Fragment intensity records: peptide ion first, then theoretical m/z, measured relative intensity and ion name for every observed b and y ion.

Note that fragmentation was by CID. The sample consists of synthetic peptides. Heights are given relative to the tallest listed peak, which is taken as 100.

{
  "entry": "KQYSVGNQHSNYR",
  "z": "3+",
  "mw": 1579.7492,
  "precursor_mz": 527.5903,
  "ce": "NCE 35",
  "peak_list": {"175.119": [1, "y1"], "254.132": [1, "b4^2"], "257.161": [3, "b2"], "332.177": [1, "b6^2"], "338.662": [10, "y5^2"], "389.198": [2, "b7^2"], "420.224": [3, "b3"], "452.225": [6, "y3"], "453.227": [4, "b8^2"], "459.712": [1, "y7^2"], "488.223": [20, "y8^2"], "507.256": [2, "b4"], "521.757": [62, "b9^2"], "537.757": [10, "y9^2"], "539.257": [32, "y4"], "565.273": [2, "b10^2"], "581.273": [23, "y10^2"], "606.325": [5, "b5"], "622.294": [1, "b11^2"], "662.805": [100, "y11^2"], "663.346": [100, "b6"], "676.316": [21, "y5"], "703.826": [2, "b12^2"], "726.834": [79, "y12^2"], "777.389": [4, "b7"], "804.375": [3, "y6"], "905.448": [4, "b8"], "918.418": [2, "y7"], "975.439": [5, "y8"], "1042.506": [1, "b9"], "1074.508": [1, "y9"], "1161.540": [2, "y10"], "1243.581": [1, "b11"]}
}

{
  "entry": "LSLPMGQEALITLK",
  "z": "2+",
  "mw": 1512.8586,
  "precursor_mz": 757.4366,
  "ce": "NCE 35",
  "peak_list": {"260.197": [1, "y2"], "314.207": [1, "b3"], "361.245": [4, "y3"], "394.250": [1, "y7^2"], "411.260": [1, "b4"], "474.329": [3, "y4"], "486.790": [1, "y9^2"], "542.301": [1, "b5"], "552.310": [1, "y10^2"], "587.413": [1, "y5"], "599.322": [1, "b6"], "600.836": [100, "y11^2"], "657.378": [13, "y12^2"], "700.895": [1, "y13^2"], "727.381": [1, "b7"], "787.492": [2, "y7"], "856.423": [1, "b8"], "915.551": [1, "y8"], "927.460": [1, "b9"], "972.572": [6, "y9"], "1040.544": [1, "b10"], "1103.613": [2, "y10"], "1153.629": [2, "b11"], "1200.666": [19, "y11"], "1254.676": [1, "b12"], "1313.750": [1, "y12"], "1367.760": [1, "b13"], "1400.782": [1, "y13"]}
}

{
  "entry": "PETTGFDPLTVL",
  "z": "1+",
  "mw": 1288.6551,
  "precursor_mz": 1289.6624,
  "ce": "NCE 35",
  "peak_list": {"429.198": [2, "b4"], "445.302": [1, "y4"], "486.219": [1, "b5"], "542.355": [12, "y5"], "633.288": [7, "b6"], "657.382": [3, "y6"], "748.315": [100, "b7"], "804.450": [1, "y7"], "845.368": [2, "b8"], "861.472": [3, "y8"], "958.452": [26, "b9"], "962.519": [3, "y9"], "1059.499": [34, "b10"], "1063.567": [3, "y10"], "1158.568": [73, "b11"], "1192.610": [1, "y11"]}
}

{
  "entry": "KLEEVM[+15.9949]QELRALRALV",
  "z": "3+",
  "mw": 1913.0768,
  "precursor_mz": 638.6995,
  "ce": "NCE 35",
  "peak_list": {"186.118": [1, "b3^2"], "231.170": [1, "y2"], "242.186": [3, "b2"], "250.639": [1, "b4^2"], "286.200": [1, "y5^2"], "300.174": [1, "b5^2"], "302.207": [1, "y3"], "371.229": [2, "b3"], "399.769": [1, "y7^2"], "458.309": [1, "y4"], "500.271": [2, "b4"], "502.242": [2, "b8^2"], "558.784": [4, "b9^2"], "571.393": [8, "y5"], "584.862": [10, "y10^2"], "636.834": [1, "b10^2"], "642.430": [2, "y6"], "658.379": [5, "y11^2"], "672.353": [1, "b11^2"], "707.914": [16, "y12^2"], "728.895": [2, "b12^2"], "746.375": [2, "b6"], "772.435": [26, "y13^2"], "798.531": [3, "y7"], "806.946": [3, "b13^2"], "836.956": [96, "y14^2"], "842.464": [3, "b14^2"], "874.434": [1, "b7"], "893.498": [100, "y15^2"], "899.006": [10, "b15^2"], "911.615": [1, "y8"], "1003.477": [6, "b8"], "1040.657": [1, "y9"], "1116.561": [1, "b9"], "1168.716": [1, "y10"], "1272.662": [1, "b10"], "1315.751": [1, "y11"], "1343.699": [1, "b11"], "1414.820": [1, "y12"], "1456.783": [1, "b12"]}
}